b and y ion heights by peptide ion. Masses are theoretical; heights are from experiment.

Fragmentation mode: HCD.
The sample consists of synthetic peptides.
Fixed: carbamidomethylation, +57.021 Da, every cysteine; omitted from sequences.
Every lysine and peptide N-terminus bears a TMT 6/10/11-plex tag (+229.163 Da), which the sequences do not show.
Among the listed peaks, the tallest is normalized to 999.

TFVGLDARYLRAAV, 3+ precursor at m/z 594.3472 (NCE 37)
189.123 10 y2
331.218 60 b1
416.262 80 y4
424.759 10 y7++
460.277 999 y8++
478.286 70 b2
529.346 50 y5
545.316 30 b8++
574.333 20 y10++
577.355 70 b3
626.848 10 b9++
634.376 80 b4
683.390 20 b10++
692.409 100 y6
725.912 20 y13++
747.460 40 b5
832.478 10 b13++
862.487 250 b6

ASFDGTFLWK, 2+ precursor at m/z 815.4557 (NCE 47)
301.207 999 b1
376.276 809 y1
388.239 819 b2
535.308 230 b3
562.355 430 y2
650.335 849 b4
675.439 110 y3
707.356 270 b5
808.404 280 b6
822.508 50 y4
955.472 90 b7
980.577 60 y6
1068.556 20 b8

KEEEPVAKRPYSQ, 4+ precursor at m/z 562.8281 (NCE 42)
147.076 300 y1
234.108 170 y2
294.218 100 b1++
358.739 220 b2++
397.172 20 y3
423.260 460 b3++
487.782 999 b4++
494.225 100 y4
504.295 20 y6++
533.662 190 b8+++
536.308 280 b5++
539.814 40 y7++
585.696 20 b9+++
585.842 190 b6++
587.428 30 b1
589.348 50 y8++
621.361 100 b7++
637.875 430 y9++
701.412 90 b12+++
702.396 90 y10++
766.917 80 y11++
831.438 40 y12++
974.556 70 b4
1274.742 40 y9

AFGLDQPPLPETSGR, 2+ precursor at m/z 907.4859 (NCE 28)
175.119 50 y1
301.207 180 b1
420.220 130 y4
448.276 90 b2
505.297 80 b3
618.381 130 b4
646.315 180 y6
733.408 999 b5
856.452 70 y8
861.467 529 b6
953.505 529 y9
958.520 50 b7
1081.564 609 y10
1168.656 160 b9
1196.591 120 y11
1366.696 130 y13
1394.752 50 b11
1513.765 100 y14

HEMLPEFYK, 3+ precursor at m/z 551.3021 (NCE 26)
248.639 50 b2++
270.173 40 y2++
314.160 230 b3++
343.707 40 y3++
367.229 40 b1
370.702 200 b4++
376.276 310 y1
419.228 70 b5++
456.755 799 y5++
483.749 190 b6++
496.272 150 b2
513.297 50 y6++
539.339 519 y2
557.284 50 b7++
627.312 519 b3
686.407 539 y3
740.396 999 b4
815.450 210 y4
912.503 390 y5
966.492 140 b6
1113.560 30 b7

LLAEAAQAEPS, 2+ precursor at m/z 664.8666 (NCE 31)
106.050 30 y1
203.103 999 y2
332.145 10 y3
343.254 30 b1
456.338 40 b2
527.375 50 b3
656.418 220 b4
727.455 330 b5
798.492 250 b6
926.551 180 b7
997.588 150 b8
1126.631 350 b9

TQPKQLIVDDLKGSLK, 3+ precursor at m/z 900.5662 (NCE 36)
331.218 250 b1
376.276 999 y1
457.297 70 b4++
459.276 430 b2
489.360 280 y2
495.839 120 y5++
521.326 110 b5++
552.381 939 y6++
576.392 140 y3
577.869 230 b6++
609.895 569 y7++
633.413 380 y4
634.411 290 b7++
667.408 140 y8++
683.945 110 b8++
716.942 140 y9++
741.458 150 b9++
773.484 70 y10++
798.972 270 b10++
1041.646 100 b5
1062.653 80 b13++
1103.755 90 y6
1121.211 200 y14++
1154.730 90 b6
1218.782 100 y7
1481.909 70 b9

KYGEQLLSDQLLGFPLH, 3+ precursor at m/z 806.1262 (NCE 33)
156.077 999 y1
269.161 90 y2
294.218 20 b1++
366.214 769 y3
375.749 10 b2++
404.260 10 b3++
468.781 90 b4++
513.282 70 y4
532.811 270 b5++
570.303 120 y5
587.428 30 b1
589.353 350 b6++
645.895 340 b7++
683.388 60 y6
689.411 110 b8++
746.924 490 b9++
750.491 10 b2
796.472 40 y7
810.953 879 b10++
867.496 549 b11++
924.038 210 b12++
924.530 160 y8
936.555 30 b4
952.548 400 b13++
1026.083 110 b14++
1039.557 10 y9
1064.614 30 b5
1126.589 30 y10
1131.151 40 b16++
1177.698 30 b6
1239.673 20 y11
1290.782 30 b7
1492.841 10 b9

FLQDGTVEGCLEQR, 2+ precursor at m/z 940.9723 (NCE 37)
175.119 969 y1
303.178 679 y2
377.239 999 b1
432.220 80 y3
490.323 470 b2
545.304 80 y4
618.381 310 b3
705.335 60 y5
733.408 739 b4
762.356 529 y6
790.430 130 b5
891.477 310 b6
990.546 210 b7
1091.515 60 y9
1119.588 140 b8
1148.536 959 y10
1176.610 90 b9
1263.563 200 y11
1336.641 90 b10
1391.622 150 y12
1449.724 30 b11
1504.706 160 y13
1578.767 40 b12
1706.826 80 b13

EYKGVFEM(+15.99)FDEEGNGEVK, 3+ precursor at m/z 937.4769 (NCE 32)
359.213 182 b1
376.276 999 y1
440.271 91 b3++
475.344 409 y2
518.316 454 b5++
522.276 91 b2
591.850 272 b6++
604.387 136 y3
656.371 954 b7++
661.408 454 y4
729.889 318 b8++
775.451 272 y5
803.423 91 b9++
832.473 772 y6
860.936 636 b10++
925.458 318 b11++
961.515 363 y7
989.979 227 b12++
1018.490 91 b13++
1035.624 136 b5
1075.511 91 b14++
1090.558 545 y8
1205.585 318 y9
1226.609 91 y17++
1311.735 182 b7
1352.653 182 y10